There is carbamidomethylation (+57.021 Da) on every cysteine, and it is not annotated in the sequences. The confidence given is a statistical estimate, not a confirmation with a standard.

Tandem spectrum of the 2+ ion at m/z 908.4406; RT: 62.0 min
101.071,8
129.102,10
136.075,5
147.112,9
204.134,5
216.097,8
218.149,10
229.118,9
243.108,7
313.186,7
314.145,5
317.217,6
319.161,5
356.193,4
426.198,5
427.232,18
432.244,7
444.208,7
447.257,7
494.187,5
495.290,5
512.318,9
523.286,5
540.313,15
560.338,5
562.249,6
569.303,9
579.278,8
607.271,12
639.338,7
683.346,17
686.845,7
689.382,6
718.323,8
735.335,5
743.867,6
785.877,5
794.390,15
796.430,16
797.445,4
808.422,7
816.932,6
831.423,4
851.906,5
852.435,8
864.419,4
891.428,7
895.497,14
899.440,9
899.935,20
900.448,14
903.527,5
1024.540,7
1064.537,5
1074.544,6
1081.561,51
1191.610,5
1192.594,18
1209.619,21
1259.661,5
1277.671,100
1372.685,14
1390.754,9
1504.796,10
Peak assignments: 101.07 = Imm-Q, 129.10 = y1-H2O, 136.08 = Imm-Y, 147.11 = y1, 216.10 = internal TN, 218.15 = y2, 229.12 = b2, 317.22 = y3, 426.20 = b4-H2O, 432.24 = y4, 444.21 = b4, 494.19 = internal DTNY, 569.30 = y5, 579.28 = a5, 607.27 = b5, 683.35 = y6, 686.85 = y12++, 735.34 = b6, 743.87 = y13++, 785.88 = y14-NH3++, 794.39 = y14++, 796.43 = y7, 851.91 = y15++, 895.50 = y8, 899.44 = parent-H2O++, 899.94 = parent-NH3++, 1024.54 = y9, 1064.54 = y10-NH3, 1081.56 = y10, 1191.61 = y11-H2O, 1192.59 = y11-NH3, 1209.62 = y11, 1372.69 = y12
Leading candidate: LDTNYQGEVINHDVAK
Confidence in the match: 0.99
Competing matches: none close
Mods: none | Monoisotopic mass: 1814.8799 Da | Precursor error: -7.3 ppm | Bond coverage: 15 of 15 | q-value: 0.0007 | Peptide ends: one end was not made by the enzyme

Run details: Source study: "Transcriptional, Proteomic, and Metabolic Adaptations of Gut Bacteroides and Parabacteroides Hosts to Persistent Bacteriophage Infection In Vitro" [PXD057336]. Digestion protease: trypsin. The mass spectrometer used was Orbitrap Exploris 480, with HCD as the fragmentation method.